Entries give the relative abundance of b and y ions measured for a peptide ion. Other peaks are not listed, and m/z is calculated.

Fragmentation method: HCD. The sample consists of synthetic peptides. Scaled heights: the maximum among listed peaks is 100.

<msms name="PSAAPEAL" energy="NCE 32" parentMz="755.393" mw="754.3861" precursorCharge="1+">
<m_z>132.102 185.092 256.129 327.166 332.182 424.219 429.234 500.271 553.262 624.299</m_z>
<i>3 4 40 39 4 5 100 10 9 10</i>
<ann>"y1" "b2" "b3" "b4" "y3" "b5" "y4" "y5" "b6" "b7"</ann>
</msms>

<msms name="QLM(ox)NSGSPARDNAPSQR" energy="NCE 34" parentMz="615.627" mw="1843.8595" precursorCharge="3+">
<m_z>175.119 242.150 244.135 472.239 487.262 507.757 556.284 558.299 599.800 628.311 671.827 672.342 728.848 787.369 802.366 858.908</m_z>
<i>11 6 4 3 19 2 44 5 15 72 66 40 100 7 37 5</i>
<ann>"y1" "b2" "y4^2" "y8^2" "y4" "y9^2" "y10^2" "y5" "y11^2" "y12^2" "y13^2" "y6" "y14^2" "y7" "y15^2" "y16^2"</ann>
</msms>

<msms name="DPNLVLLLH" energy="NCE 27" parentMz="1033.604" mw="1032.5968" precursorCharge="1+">
<m_z>156.077 269.161 327.130 382.245 440.214 495.329 539.282 594.397 652.366 707.481 765.451 821.524 878.535 918.577</m_z>
<i>13 10 8 19 30 29 49 8 81 3 100 5 48 43</i>
<ann>"y1" "y2" "b3" "y3" "b4" "y4" "b5" "y5" "b6" "y6" "b7" "y7" "b8" "y8"</ann>
</msms>

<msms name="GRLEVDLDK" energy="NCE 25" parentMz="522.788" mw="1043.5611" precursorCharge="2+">
<m_z>147.113 214.130 262.140 327.214 335.680 375.224 392.222 449.735 456.257 490.251 555.325 589.319 670.352 718.362 783.436 831.446 898.463</m_z>
<i>93 7 54 1 2 100 3 3 14 8 11 8 93 2 26 7 71</i>
<ann>"y1" "b2" "y2" "b3" "b6^2" "y3" "b7^2" "b8^2" "b4" "y4" "b5" "y5" "b6" "y6" "b7" "y7" "b8"</ann>
</msms>

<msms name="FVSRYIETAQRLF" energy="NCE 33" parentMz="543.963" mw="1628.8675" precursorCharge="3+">
<m_z>166.086 247.144 279.170 317.687 327.174 368.211 435.271 490.277 563.330 634.367 648.857 653.341 676.359 692.373 732.902 735.415 741.907 766.425 864.457 895.467 996.515 1140.605</m_z>
<i>5 8 1 1 1 1 5 4 21 19 2 9 5 100 8 25 26 7 11 8 1 1</i>
<ann>"y1" "b2" "y2" "y5^2" "b5^2" "y6^2" "y3" "b4" "y4" "y5" "y10^2" "b5" "b11^2" "y11^2" "b12^2" "y6" "y12^2" "b6" "y7" "b7" "b8" "y9"</ann>
</msms>

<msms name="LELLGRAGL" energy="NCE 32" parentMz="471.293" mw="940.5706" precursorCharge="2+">
<m_z>132.102 189.123 243.134 260.160 293.687 350.229 356.218 416.262 473.283 586.367 682.425 699.451 810.483 828.494</m_z>
<i>2 1 60 1 2 1 8 2 56 63 2 100 6 22</i>
<ann>"y1" "y2" "b2" "y3" "y6^2" "y7^2" "b3" "y4" "y5" "y6" "b6" "y7" "b8" "y8"</ann>
</msms>

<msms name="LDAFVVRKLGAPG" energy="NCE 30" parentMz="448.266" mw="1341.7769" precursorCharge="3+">
<m_z>173.092 229.118 244.129 300.155 399.253 448.787 465.282 522.322 542.330 557.840 615.354 698.431 797.499 896.568 929.557 1043.636</m_z>
<i>100 22 6 3 7 16 2 19 3 63 99 3 14 8 4 2</i>
<ann>"y2" "b2" "y3" "b3" "y8^2" "y9^2" "b8^2" "y10^2" "y6" "y11^2" "y12^2" "y7" "y8" "y9" "b8" "y10"</ann>
</msms>

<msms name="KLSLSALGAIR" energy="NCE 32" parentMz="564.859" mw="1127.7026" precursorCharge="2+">
<m_z>175.119 242.186 288.203 329.218 359.240 416.262 442.302 529.346 600.383 687.415 713.456 800.499 841.514 887.531 1000.615</m_z>
<i>13 23 1 7 3 16 5 15 19 43 1 19 3 100 37</i>
<ann>"y1" "b2" "y2" "b3" "y3" "y4" "b4" "y5" "y6" "y7" "b7" "y8" "b9" "y9" "y10"</ann>
</msms>

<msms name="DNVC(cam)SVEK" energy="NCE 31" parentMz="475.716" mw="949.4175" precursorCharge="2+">
<m_z>147.113 230.077 276.155 329.146 375.224 462.256 622.286 721.355</m_z>
<i>45 100 31 18 16 59 84 47</i>
<ann>"y1" "b2" "y2" "b3" "y3" "y4" "y5" "y6"</ann>
</msms>

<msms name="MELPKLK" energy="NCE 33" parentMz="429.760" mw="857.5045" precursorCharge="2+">
<m_z>147.113 243.176 260.197 261.090 299.718 374.174 388.292 485.345 598.429 727.471</m_z>
<i>13 3 29 89 2 4 14 100 43 29</i>
<ann>"y1" "y4^2" "y2" "b2" "y5^2" "b3" "y3" "y4" "y5" "y6"</ann>
</msms>